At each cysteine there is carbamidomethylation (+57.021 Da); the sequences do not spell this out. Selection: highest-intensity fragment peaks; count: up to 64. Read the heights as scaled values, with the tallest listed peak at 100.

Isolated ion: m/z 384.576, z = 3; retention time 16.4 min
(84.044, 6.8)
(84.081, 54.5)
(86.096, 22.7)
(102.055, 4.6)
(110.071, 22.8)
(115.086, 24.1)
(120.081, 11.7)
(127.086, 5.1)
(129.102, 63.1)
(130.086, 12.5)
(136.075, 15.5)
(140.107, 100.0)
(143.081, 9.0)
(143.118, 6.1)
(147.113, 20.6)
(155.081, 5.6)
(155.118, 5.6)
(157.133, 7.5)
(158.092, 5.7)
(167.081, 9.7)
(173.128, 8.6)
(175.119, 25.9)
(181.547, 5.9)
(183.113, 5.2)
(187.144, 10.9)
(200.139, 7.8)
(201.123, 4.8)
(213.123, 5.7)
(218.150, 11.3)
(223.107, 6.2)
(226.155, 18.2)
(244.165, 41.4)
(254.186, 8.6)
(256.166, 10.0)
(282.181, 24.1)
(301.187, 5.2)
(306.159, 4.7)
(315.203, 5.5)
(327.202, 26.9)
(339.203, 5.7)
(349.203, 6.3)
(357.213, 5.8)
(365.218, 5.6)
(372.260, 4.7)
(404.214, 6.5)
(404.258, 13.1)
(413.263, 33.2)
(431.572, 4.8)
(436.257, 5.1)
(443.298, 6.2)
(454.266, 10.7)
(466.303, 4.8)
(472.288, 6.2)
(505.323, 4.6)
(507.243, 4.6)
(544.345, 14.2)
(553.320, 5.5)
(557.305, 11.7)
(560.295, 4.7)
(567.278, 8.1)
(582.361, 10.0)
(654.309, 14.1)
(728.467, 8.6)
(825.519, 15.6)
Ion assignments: immonium K-NH3 = 84.081, a2 = 115.086, y1-H2O = 129.102, y1-NH3 = 130.086, b2 = 143.081, y1 = 147.113, y2-H2O = 226.155, y2 = 244.165, internal TAK = 301.187, b3 = 327.202, internal K[Propionyl]TA-H2O = 339.203, internal K[Propionyl]TA = 357.213, y3 = 372.260, y7-H2O++ = 404.258, y7++ = 413.263, y4 = 443.298, internal PK[Propionyl]TA = 454.266, internal K[Propionyl]PK[Propionyl] = 466.303, y8++ = 505.323, y5 = 544.345, internal PK[Propionyl]TAK = 582.361, y6 = 728.467, y7 = 825.519
Top hit: AAK[Propionyl]PK[Propionyl]TAKPK (very likely, 90%)
Modifications: propionylation on K3 and propionylation on K5
Formula: C53H94N14O14
Explained intensity: 47%
Backbone bonds with an ion: 8 of 9
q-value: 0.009
Protein match: Histone H1.4 (H1-4, P10412)
Species: Homo sapiens
Measured neutral mass: 1150.706 Da

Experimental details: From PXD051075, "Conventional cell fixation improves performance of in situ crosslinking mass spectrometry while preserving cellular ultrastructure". The study's record names Escherichia coli and Homo sapiens. Protein cleavage by trypsin. Fragmentation by HCD; spectra measured on Orbitrap Eclipse.